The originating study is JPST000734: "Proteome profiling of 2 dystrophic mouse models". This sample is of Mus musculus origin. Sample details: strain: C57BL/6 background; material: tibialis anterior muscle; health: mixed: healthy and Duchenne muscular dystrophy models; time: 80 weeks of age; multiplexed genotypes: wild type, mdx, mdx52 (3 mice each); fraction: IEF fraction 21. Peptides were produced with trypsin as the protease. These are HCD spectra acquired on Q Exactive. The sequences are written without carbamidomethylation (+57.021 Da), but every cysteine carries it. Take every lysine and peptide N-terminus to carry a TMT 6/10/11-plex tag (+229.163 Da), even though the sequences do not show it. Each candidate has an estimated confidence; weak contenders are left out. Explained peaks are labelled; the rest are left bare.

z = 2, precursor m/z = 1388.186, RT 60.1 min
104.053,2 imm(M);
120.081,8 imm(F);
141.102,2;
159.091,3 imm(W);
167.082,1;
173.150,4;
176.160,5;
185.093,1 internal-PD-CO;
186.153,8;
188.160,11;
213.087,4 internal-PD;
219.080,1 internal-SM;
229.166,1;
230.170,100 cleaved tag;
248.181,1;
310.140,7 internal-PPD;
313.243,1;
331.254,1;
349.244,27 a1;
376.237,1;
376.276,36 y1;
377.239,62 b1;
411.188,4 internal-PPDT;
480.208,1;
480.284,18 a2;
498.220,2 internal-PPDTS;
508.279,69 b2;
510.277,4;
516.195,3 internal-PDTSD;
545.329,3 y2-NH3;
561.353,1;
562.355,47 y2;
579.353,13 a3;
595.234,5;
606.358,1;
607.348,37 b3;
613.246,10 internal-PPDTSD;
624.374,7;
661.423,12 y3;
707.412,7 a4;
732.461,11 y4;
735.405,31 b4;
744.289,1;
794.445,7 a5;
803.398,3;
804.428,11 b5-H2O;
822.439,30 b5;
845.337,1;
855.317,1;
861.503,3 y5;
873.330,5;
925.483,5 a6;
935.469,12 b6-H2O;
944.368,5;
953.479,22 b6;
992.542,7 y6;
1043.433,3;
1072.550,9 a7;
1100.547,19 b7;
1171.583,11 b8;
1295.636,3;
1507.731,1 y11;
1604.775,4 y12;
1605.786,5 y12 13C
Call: FMVQSMFAPPDTSDMEAVWK
Confidence: 0.99
PTMs: only the fixed ones
Monoisotopic mass: 2774.3524 Da
Explained intensity: 89%
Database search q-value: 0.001
From protein: Vesicle-associated membrane protein-associated protein B (Vapb, Q9QY76)
Location: 88-107
Species: Mus musculus
Precursor neutral mass: 2774.357 Da
Order not shown by the fragments: P10-D14